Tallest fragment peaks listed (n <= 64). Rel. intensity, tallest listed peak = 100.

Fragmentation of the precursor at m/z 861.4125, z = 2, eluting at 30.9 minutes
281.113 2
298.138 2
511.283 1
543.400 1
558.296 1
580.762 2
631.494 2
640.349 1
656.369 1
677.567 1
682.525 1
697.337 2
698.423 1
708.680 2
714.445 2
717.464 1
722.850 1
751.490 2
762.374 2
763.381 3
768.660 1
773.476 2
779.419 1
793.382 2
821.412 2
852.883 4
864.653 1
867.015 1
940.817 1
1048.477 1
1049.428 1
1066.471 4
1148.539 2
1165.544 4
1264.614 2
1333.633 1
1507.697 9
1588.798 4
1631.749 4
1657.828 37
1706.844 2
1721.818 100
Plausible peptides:
1) TLNEVVSGERDEVM(ox)K [highly likely]
Chemical formula: C70H120N20O28S | Error: -11.4 ppm | Bonds covered: 6 of 14 | Precursor neutral mass: 1720.810 Da
Fragment matches:
y12++	697.337
y6	793.382
y9	1066.471
y10	1165.544
y11	1264.614
y13	1507.697
parent	1721.818

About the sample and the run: Digest: trypsin. The instrument used was timsTOF Pro.